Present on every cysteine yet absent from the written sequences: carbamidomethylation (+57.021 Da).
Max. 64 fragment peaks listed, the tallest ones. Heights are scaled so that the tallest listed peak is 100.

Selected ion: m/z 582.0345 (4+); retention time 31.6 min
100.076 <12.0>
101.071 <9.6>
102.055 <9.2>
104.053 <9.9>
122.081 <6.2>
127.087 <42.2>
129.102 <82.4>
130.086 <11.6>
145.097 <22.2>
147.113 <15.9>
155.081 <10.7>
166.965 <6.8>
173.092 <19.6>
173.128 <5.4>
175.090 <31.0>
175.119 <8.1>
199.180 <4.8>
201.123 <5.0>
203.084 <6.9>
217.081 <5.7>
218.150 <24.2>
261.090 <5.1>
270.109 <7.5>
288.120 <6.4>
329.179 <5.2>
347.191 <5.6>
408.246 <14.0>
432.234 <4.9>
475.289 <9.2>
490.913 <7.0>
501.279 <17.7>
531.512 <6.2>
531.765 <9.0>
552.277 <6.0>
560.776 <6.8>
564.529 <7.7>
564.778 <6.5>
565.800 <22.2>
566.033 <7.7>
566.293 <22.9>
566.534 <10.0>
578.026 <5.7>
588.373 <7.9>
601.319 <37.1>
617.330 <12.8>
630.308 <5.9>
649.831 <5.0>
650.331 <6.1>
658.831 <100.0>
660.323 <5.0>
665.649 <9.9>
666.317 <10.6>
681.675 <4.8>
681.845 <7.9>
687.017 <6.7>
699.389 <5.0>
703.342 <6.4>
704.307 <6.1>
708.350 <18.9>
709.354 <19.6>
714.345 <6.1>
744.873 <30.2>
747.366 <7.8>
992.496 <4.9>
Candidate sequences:
1) AMKDEEKMELQEM(ox)QLKEAK (tentative, 50%)
2) AMKDEEKMEIQEM(ox)QLKEAK (tentative, 50%)
These differ only by I and L, which have the same mass.
Matched peaks under the best match:
- 101.071: immonium Q
- 102.055: immonium E
- 104.053: immonium M
- 129.102: y1-H2O
- 130.086: y1-NH3
- 147.113: y1
- 175.090: a2
- 201.123: y2-NH3
- 203.084: b2
- 218.150: y2
- 329.179: y3-H2O
- 347.191: y3
- 432.234: y7++
- 475.289: y4
- 531.512: y17++++
- 531.765: y17++++ M+1
- 552.277: y9-NH3++
- 560.776: y9++
- 566.033: parent-CH4SO++++
- 588.373: y5
- 617.330: y10++
- 660.323: b16+++
- 665.649: y16+++
- 681.845: y11++
- 703.342: b17+++
- 708.350: y17+++
- 747.366: y12++
- 992.496: y8

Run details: The sample is from Homo sapiens. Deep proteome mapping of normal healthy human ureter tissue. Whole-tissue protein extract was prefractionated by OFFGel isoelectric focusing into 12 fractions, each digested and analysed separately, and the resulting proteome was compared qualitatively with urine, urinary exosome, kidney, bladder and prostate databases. Experimental condition: run type: fraction series; material: ureter tissue; clinical group: healthy; extract: whole tissue protein extract, OFFGel isoelectric focusing prefractionation, tryptic digest; method: Q Exactive, 120 min reversed-phase gradient, DDA; fraction: OFFGel fraction 2. The digestion used trypsin. The peptide ions were fragmented by HCD.